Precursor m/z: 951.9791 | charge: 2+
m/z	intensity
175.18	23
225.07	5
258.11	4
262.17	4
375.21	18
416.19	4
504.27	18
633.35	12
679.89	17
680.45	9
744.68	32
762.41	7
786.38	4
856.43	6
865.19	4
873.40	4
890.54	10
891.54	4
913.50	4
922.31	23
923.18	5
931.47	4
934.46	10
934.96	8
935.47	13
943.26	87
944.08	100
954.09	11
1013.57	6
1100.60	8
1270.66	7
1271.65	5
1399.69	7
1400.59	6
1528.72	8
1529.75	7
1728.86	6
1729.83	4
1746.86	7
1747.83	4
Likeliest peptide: ASQEEQIARKEEELSR
Estimated probability: 0.99
Modified residues: none | Molecular formula: C77H131N25O31 | Theoretical neutral mass: 1901.9443 Da | Share of listed intensity explained: 58% | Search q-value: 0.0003 | Source protein: Periplakin (PPL, O60437) | Species: Homo sapiens | Order taken from the database: A1-E4, Q6-I7, A8-R9
Interpreted peaks:
175.18,y1+
262.17,y2+
375.21,y3+
416.19,b4+
504.27,y4+
633.35,y5+
679.89,y11++
744.68,y12++
762.41,y6+
786.38,b7+
890.54,y7+
891.54,y7+ M+1
943.26,precursor-H2O++
1013.57,b9+
1100.60,y9-NH3+
1270.66,b11+
1271.65,b11+ M+1
1399.69,b12+
1400.59,b12+ M+1
1528.72,b13+
1529.75,b13+ M+1
1728.86,b15+
1729.83,b15+ M+1

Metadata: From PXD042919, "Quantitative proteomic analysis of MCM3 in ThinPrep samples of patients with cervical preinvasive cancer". Source species: Homo sapiens. The digestion used trypsin. Fragment tolerance: 0.5 m/z.